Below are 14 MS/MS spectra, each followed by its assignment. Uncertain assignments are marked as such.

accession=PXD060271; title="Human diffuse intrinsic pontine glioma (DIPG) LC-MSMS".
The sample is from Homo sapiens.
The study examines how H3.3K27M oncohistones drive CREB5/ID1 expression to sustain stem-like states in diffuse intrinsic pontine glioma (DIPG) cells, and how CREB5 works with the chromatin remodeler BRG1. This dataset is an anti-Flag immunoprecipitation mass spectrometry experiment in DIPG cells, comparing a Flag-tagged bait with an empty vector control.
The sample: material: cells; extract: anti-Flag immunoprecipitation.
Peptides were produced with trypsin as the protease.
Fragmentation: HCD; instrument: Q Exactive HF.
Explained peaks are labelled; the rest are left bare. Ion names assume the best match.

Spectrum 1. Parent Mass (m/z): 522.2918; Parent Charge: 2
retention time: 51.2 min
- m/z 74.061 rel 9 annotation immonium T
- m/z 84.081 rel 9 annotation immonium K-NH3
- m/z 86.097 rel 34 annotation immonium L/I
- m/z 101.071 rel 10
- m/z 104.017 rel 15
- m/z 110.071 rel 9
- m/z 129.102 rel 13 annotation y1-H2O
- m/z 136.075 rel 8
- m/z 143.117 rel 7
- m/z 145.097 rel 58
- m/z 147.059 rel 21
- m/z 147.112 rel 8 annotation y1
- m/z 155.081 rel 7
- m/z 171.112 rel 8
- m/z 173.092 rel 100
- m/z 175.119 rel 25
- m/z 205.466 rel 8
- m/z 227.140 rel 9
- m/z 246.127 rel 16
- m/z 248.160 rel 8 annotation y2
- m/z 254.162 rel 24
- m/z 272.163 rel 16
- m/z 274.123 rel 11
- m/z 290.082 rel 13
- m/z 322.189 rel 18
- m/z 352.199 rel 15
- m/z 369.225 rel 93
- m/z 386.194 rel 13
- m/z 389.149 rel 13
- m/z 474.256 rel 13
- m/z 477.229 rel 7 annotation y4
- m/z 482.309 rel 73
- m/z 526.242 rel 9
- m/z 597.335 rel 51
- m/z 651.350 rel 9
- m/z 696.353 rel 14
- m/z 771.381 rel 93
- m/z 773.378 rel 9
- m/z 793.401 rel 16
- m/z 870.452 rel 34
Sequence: PSGILVNDTK, tentative
Observed mass: 1042.569 Da

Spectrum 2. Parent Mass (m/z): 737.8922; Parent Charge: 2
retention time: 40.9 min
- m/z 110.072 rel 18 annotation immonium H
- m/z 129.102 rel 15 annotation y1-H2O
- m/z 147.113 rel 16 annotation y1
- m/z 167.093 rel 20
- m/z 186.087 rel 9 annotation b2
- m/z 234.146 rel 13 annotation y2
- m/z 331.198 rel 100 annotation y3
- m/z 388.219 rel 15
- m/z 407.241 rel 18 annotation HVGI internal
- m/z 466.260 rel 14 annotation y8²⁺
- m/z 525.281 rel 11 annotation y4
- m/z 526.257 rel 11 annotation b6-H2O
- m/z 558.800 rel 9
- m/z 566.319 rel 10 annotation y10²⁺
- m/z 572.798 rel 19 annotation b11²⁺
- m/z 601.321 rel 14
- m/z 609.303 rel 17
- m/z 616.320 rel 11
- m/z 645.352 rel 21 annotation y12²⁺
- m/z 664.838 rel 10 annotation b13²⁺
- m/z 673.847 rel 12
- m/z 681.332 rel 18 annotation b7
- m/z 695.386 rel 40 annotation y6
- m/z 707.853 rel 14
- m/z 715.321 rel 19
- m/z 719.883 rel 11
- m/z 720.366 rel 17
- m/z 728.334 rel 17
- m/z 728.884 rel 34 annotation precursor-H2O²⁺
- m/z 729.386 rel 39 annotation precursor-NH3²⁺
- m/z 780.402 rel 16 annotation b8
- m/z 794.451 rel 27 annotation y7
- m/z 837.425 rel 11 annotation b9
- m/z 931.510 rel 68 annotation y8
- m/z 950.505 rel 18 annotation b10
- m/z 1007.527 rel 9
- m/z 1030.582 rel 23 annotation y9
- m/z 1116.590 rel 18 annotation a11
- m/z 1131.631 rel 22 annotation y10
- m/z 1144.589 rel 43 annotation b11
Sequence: ANGTTVHVGIH(cam)PSK, fairly confident
Observed mass: 1473.770 Da

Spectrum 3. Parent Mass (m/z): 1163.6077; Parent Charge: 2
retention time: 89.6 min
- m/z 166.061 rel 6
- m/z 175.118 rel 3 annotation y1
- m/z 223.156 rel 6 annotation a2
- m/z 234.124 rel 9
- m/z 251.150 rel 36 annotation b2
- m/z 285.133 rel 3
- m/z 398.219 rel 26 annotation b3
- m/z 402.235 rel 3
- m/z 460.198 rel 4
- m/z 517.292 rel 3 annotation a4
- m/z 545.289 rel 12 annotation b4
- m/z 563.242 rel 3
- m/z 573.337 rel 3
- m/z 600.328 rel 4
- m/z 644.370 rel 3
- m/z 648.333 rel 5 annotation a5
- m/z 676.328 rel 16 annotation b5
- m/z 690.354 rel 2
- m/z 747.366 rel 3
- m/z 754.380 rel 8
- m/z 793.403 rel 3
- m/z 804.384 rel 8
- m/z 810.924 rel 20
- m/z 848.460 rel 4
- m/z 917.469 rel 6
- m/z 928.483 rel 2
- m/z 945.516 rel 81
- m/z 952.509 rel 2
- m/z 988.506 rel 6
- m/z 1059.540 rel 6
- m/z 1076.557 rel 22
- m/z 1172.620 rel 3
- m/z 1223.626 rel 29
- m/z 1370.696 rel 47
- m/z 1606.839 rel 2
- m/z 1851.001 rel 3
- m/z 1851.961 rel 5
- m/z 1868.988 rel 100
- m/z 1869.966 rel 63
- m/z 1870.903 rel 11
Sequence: LHFFMPGFAPLTARGSQQYR isolated at M+2, fairly confident
Observed mass: 2325.201 Da (M+2 peak)

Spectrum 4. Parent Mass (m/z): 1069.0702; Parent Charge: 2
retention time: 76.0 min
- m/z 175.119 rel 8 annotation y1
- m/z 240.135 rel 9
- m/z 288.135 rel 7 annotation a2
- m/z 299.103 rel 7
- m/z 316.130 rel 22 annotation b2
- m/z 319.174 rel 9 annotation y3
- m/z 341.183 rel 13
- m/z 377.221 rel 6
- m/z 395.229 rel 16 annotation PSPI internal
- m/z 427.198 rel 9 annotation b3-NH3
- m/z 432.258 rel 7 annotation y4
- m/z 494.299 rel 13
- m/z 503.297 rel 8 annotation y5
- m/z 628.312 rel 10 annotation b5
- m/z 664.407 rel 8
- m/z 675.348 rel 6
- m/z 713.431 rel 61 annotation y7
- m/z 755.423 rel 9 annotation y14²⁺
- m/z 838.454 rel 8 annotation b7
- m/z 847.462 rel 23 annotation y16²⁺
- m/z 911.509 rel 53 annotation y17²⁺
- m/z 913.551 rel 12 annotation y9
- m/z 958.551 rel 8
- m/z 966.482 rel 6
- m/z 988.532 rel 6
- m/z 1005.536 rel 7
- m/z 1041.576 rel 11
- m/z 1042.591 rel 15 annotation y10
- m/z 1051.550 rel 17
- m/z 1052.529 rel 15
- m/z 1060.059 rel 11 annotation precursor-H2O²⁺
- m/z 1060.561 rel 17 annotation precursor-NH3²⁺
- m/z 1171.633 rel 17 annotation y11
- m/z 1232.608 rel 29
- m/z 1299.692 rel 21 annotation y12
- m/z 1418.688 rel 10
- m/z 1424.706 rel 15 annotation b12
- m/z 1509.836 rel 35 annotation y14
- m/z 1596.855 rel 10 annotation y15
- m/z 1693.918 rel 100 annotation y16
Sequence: WEKPSPIQEESIPIALSGR, confident
Observed mass: 2136.126 Da
Peptide ends: one end was not made by the enzyme

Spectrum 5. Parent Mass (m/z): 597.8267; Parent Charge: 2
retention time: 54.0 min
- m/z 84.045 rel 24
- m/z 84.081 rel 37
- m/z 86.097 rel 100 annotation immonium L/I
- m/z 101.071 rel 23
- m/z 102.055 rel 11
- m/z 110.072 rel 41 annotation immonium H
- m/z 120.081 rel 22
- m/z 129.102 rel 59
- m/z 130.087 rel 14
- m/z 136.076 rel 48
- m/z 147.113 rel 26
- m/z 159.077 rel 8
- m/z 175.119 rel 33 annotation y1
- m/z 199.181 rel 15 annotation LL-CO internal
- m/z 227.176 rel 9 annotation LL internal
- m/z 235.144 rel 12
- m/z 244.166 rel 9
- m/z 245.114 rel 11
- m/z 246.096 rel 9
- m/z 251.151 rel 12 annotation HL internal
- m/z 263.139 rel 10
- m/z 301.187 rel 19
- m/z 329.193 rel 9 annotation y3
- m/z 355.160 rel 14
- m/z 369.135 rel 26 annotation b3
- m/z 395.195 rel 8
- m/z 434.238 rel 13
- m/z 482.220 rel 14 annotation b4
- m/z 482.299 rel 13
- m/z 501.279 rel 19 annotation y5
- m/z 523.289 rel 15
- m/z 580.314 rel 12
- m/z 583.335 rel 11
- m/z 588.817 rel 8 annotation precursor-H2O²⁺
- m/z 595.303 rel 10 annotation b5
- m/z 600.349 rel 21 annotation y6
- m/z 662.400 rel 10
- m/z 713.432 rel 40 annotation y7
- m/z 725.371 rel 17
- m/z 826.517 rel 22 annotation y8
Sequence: GC(pam)HLLVATPGR, leaning
Observed mass: 1193.639 Da

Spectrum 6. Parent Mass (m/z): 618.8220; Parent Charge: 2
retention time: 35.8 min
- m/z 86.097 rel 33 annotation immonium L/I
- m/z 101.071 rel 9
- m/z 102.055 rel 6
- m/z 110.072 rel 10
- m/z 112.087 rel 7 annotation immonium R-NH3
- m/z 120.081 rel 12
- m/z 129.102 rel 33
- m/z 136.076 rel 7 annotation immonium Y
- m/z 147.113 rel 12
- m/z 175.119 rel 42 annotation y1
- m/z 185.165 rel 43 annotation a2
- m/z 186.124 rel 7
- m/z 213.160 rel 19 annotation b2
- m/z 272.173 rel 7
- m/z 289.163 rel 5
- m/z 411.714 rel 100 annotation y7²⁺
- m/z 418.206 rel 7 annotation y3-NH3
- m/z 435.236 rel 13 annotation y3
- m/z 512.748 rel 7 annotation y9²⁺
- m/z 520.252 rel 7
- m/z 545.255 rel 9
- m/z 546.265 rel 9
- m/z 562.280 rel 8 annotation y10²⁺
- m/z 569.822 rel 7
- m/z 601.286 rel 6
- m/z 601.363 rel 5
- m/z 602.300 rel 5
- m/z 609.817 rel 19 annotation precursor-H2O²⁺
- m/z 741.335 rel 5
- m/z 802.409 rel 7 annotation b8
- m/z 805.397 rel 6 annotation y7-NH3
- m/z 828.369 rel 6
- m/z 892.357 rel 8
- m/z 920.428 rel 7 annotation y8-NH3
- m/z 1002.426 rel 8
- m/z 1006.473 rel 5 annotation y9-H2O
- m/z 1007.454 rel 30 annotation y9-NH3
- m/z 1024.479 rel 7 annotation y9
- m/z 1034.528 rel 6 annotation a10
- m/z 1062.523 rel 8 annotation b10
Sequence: LVSDGSSRPYR, confident
Observed mass: 1235.629 Da
Peptide ends: one end was not made by the enzyme

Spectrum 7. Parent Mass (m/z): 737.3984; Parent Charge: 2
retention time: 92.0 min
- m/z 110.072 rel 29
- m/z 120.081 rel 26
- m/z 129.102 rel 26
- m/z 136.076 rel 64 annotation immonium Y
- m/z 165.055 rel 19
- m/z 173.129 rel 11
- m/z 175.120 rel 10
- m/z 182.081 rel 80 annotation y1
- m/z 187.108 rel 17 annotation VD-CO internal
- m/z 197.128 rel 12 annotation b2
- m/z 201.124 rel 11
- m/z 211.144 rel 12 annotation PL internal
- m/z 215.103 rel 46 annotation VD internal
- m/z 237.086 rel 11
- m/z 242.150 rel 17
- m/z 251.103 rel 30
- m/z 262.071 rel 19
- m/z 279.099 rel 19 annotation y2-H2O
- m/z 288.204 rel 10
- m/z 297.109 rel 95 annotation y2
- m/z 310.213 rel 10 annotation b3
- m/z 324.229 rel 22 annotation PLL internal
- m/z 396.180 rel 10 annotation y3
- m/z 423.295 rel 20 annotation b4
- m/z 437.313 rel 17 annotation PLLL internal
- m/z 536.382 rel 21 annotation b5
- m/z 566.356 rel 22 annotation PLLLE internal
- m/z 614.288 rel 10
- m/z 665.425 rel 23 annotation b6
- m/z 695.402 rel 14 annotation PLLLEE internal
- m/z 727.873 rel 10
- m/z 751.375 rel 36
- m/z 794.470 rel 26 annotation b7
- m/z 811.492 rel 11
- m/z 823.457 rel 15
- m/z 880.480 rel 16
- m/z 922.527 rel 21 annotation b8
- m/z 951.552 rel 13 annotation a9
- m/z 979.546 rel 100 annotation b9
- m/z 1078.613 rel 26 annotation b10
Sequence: VPLLLEEQGVVDY, confident
Observed mass: 1472.782 Da
Peptide ends: one end was not made by the enzyme

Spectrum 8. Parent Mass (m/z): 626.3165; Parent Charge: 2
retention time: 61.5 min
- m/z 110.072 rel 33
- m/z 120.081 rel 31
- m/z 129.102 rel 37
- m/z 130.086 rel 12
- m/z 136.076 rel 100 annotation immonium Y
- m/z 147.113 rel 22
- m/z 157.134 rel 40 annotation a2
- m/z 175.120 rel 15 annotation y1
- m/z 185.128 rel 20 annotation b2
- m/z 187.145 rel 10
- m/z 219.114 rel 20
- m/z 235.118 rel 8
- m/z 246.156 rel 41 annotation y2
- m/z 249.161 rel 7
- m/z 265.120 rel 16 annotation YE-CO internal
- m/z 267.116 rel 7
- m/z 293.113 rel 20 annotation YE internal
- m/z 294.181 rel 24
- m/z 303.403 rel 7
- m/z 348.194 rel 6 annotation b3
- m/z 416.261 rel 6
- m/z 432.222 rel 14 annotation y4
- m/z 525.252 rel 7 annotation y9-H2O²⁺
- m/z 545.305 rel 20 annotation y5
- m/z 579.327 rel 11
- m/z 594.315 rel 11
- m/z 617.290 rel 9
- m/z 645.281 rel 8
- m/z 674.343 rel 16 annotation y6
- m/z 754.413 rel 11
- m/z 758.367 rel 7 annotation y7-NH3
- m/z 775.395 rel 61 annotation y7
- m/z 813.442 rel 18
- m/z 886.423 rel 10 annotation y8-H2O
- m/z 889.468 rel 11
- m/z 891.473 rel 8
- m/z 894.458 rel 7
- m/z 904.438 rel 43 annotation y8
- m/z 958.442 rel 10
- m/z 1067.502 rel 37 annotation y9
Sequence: ALYETELADAR, fairly confident
Observed mass: 1250.618 Da

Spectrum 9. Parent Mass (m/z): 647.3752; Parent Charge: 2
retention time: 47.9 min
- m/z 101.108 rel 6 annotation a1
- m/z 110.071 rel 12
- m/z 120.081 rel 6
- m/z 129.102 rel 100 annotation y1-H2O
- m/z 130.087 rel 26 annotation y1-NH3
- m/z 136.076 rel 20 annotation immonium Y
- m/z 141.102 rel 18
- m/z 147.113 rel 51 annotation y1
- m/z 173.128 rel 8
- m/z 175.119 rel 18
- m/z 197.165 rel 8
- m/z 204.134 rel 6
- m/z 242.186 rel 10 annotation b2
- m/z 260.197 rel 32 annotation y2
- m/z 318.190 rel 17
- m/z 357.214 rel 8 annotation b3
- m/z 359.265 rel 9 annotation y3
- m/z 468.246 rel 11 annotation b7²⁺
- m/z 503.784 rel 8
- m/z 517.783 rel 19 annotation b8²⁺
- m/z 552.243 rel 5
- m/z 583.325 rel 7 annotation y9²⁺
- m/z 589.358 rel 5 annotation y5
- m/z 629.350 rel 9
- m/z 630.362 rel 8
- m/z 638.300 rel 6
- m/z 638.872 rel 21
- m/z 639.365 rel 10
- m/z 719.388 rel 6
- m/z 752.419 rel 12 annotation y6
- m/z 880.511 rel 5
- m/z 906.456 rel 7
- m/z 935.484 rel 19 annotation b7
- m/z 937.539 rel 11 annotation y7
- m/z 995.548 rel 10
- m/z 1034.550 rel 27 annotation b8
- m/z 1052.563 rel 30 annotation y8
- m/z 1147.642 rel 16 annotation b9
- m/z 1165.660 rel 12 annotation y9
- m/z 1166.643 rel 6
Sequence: KIDK(cam)YTEVLK, leaning
Observed mass: 1292.736 Da

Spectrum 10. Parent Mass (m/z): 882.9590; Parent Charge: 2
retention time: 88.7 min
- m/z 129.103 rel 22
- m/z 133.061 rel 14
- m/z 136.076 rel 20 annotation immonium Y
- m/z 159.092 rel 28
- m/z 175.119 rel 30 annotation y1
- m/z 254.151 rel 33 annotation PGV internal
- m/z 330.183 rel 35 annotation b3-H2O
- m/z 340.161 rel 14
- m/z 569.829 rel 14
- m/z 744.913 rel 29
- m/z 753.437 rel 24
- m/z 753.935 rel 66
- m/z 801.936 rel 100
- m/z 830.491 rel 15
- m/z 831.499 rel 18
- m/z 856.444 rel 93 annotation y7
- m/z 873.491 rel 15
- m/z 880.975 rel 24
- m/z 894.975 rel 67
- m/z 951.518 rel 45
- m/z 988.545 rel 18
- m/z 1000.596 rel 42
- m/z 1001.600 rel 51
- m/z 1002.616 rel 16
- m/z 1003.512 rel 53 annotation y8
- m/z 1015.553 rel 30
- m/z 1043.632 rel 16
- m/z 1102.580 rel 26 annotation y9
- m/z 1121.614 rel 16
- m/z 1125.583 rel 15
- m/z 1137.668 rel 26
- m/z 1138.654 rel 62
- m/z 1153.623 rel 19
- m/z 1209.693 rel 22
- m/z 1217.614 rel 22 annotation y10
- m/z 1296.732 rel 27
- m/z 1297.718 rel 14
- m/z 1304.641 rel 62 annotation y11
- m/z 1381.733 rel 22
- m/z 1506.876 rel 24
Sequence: FSLLSDVFPGVQYHR, fairly confident
Observed mass: 1763.903 Da
Peptide ends: one end was not made by the enzyme

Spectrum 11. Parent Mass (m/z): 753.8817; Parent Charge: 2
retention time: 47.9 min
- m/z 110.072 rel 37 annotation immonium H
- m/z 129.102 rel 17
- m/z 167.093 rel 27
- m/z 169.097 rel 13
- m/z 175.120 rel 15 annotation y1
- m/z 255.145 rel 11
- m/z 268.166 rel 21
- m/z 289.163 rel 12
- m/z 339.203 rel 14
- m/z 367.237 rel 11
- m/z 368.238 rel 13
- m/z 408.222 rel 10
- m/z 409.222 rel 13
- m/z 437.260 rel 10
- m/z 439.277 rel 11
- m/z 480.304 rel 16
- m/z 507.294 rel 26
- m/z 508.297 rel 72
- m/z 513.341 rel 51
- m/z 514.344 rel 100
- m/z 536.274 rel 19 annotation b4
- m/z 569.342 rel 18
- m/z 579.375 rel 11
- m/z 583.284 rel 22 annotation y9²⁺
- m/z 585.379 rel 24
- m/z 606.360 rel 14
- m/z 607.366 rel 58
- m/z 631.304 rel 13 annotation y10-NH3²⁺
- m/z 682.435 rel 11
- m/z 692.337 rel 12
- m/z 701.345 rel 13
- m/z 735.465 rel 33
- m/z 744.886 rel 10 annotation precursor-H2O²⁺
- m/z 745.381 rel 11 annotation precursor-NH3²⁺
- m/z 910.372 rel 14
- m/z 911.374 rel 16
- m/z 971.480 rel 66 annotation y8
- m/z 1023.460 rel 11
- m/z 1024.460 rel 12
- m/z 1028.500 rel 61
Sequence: DLLH(cam)PSPEEEKR, doubtful
Observed mass: 1505.749 Da

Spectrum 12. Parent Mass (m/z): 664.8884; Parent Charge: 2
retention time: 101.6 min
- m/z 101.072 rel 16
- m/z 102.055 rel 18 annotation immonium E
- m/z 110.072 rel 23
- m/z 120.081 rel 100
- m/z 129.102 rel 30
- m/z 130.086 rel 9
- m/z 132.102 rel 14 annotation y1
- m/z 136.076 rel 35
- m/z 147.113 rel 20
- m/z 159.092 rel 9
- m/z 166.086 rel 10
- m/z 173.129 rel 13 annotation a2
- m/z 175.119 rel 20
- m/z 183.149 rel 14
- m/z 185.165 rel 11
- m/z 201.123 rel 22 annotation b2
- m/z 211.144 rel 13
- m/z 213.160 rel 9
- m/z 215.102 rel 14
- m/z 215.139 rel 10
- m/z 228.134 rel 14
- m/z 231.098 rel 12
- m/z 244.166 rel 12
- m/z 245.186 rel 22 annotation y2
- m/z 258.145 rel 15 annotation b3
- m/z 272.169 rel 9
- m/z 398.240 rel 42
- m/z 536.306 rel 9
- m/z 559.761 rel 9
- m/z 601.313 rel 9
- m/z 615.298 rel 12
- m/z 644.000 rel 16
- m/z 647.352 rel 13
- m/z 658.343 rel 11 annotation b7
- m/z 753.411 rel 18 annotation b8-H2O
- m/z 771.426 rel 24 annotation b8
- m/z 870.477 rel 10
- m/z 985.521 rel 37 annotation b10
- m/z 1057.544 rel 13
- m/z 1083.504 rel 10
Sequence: VTGLTEGLVDVIL, confident
Observed mass: 1327.762 Da
Peptide ends: one end was not made by the enzyme

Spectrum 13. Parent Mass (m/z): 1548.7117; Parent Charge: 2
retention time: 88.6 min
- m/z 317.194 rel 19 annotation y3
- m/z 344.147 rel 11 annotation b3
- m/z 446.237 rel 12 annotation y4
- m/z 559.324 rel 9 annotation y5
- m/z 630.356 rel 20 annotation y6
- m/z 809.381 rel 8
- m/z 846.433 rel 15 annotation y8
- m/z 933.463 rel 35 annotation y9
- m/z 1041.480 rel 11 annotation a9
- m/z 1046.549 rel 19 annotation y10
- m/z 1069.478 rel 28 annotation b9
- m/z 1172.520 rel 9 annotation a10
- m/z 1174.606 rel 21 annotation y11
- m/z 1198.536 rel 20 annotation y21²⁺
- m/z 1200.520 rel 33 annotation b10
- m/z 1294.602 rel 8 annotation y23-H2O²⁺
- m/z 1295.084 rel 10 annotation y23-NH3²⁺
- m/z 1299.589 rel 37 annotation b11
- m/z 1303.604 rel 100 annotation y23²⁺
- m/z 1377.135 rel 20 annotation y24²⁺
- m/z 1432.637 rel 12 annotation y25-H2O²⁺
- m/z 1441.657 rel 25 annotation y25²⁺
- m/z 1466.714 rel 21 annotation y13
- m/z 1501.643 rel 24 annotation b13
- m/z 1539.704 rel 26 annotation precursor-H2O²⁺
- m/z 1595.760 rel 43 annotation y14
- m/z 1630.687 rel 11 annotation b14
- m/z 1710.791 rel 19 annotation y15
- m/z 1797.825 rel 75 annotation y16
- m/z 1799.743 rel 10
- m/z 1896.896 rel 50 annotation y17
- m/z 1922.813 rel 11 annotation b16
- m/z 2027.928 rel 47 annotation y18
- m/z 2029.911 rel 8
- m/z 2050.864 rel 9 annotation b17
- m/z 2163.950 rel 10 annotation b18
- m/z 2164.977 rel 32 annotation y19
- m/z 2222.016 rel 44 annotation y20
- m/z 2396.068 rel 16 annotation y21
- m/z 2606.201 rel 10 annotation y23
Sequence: VDEFPLC(pam)GHMVSDEYEQLSSEALEAAR, fairly confident
Observed mass: 3095.409 Da

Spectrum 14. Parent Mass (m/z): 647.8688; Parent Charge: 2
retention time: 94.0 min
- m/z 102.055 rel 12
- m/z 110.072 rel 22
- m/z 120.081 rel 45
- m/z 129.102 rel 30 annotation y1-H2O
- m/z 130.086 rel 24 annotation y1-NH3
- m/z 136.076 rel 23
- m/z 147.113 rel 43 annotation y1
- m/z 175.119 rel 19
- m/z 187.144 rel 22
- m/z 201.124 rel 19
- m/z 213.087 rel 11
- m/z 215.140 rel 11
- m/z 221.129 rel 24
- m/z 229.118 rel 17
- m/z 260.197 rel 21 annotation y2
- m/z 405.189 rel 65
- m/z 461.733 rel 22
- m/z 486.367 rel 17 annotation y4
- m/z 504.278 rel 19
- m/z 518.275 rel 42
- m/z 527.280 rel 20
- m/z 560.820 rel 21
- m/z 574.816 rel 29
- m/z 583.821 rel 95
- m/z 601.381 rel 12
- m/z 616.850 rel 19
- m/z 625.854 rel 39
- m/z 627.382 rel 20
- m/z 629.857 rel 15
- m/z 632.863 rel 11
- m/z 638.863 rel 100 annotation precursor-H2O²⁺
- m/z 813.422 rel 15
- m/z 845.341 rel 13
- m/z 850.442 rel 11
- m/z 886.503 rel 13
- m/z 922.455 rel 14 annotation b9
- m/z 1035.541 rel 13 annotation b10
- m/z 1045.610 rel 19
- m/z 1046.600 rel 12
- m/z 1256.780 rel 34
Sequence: LGTLSALDILIK + a calcium ion in place of two protons (+37.947 Da) (site open), tentative
Observed mass: 1293.723 Da